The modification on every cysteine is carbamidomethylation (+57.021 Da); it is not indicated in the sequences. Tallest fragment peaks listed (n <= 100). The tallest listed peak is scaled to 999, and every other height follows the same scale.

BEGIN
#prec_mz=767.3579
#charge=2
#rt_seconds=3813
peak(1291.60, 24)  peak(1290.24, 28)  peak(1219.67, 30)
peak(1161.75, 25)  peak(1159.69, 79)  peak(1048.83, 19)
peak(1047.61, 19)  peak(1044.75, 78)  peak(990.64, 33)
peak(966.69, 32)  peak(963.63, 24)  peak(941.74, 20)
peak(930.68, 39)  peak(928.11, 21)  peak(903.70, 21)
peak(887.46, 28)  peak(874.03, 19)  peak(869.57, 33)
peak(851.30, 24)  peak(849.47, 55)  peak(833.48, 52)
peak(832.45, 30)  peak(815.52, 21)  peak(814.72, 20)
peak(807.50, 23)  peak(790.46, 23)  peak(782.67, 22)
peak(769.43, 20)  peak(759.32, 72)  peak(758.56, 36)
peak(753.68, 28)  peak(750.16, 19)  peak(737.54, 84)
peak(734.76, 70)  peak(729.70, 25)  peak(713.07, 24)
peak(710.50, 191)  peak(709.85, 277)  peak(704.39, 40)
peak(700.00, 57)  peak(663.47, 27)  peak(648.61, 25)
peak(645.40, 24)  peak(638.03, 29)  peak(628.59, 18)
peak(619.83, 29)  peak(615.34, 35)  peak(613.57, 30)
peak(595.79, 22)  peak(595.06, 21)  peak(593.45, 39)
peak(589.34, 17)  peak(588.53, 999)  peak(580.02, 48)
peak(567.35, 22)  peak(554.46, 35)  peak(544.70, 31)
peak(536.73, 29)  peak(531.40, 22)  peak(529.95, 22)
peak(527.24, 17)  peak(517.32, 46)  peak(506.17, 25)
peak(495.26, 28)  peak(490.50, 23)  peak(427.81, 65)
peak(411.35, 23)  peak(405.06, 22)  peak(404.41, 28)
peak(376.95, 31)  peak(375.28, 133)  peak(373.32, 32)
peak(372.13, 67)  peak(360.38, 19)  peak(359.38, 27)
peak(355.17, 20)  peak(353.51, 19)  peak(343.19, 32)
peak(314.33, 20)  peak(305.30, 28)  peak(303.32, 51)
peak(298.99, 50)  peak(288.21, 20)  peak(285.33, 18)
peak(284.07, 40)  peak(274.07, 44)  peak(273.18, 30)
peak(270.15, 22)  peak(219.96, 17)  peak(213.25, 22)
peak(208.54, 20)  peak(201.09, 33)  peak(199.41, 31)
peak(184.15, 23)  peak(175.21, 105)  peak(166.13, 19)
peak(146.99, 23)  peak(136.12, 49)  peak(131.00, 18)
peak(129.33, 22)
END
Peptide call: DGADWRVPFDAER
Probability correct: 99%
Other possibilities: none
Precursor mass error: +0.3 ppm
Share of listed intensity explained: 37%
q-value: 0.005
From protein: DNA-directed RNA polymerase subunit beta (rpoB, A9W8N8)
Residues: 239-251
Protein's organism: Methylorubrum extorquens
Measured neutral mass: 1532.701 Da
Order not shown by the fragments: G2-D4, W5-R6, V7-F9, A11-E12
Peak labels:
m/z 588.53: y9(2+)
m/z 709.85: y12(2+)
m/z 375.28: y3
m/z 175.21: y1
m/z 1159.69: b10
m/z 833.48: y7
m/z 517.32: a5
m/z 490.50: y4
m/z 815.52: y7-H2O

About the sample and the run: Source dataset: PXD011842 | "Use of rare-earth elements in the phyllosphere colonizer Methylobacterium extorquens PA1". Biological source: Methylorubrum extorquens PA1. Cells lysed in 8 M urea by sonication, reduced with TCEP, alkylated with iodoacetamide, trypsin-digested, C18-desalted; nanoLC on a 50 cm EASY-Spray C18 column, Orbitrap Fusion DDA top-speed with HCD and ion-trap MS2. Recorded for this sample: strain: PA1; material: bacterial cells. The proteins had been digested by trypsin. Recorded with HCD fragmentation (instrument: Orbitrap Fusion). Expect fragment mass errors of up to 0.5 m/z.